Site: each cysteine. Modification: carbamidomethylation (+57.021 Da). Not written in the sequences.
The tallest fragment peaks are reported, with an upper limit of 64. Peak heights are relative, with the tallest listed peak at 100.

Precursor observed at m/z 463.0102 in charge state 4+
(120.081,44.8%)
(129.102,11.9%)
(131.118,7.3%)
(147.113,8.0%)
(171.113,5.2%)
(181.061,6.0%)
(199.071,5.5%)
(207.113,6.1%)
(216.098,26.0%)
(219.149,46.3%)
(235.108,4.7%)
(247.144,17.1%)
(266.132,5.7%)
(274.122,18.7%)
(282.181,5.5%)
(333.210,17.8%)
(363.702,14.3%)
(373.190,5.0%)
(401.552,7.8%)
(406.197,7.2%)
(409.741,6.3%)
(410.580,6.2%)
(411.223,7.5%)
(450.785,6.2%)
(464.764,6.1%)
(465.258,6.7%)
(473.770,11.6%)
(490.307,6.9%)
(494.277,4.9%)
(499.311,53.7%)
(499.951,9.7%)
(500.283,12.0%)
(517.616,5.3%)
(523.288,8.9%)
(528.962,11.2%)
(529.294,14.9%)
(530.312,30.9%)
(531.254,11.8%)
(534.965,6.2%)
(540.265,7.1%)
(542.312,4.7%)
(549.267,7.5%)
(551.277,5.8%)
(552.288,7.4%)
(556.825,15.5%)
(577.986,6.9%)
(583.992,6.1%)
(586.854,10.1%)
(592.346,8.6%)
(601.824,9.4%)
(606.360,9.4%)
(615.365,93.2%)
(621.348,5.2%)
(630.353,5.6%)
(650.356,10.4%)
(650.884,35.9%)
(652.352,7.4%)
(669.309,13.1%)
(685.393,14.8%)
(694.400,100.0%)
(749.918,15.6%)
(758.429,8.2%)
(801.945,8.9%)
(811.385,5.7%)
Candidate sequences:
#1 VFSQSAGLIQHQRIHK, probability 0.99
Modified residues: none; Theoretical neutral mass: 1848.0118 Da; Precursor error: -0.1 ppm; Intensity explained: 60%; Bonds covered: 11 of 15; Observed mass: 1848.012 Da; Order not shown by the fragments: H11-H15
Assignments: 120.081 imm F; 129.102 y1-H2O; 147.113 y1; 171.113 int. GL; 207.113 int. FS-CO; 216.098 int. SQ; 219.149 a2; 235.108 int. FS; 247.144 b2; 409.741 y6(2+); 410.580 y10(3+); 465.258 y7-NH3(2+); 473.770 y7(2+); 530.312 y8(2+); 531.254 b5-H2O; 534.965 y14(3+); 549.267 b5; 583.992 y15(3+); 586.854 y9(2+); 615.365 y10(2+); 650.884 y11(2+); 685.393 y12-H2O(2+); 694.400 y12(2+); 749.918 y13-NH3(2+); 758.429 y13(2+); 801.945 y14(2+)

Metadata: Sample details: run type: standard. Precursors were fragmented using HCD. Origin: chemical peptide synthesis.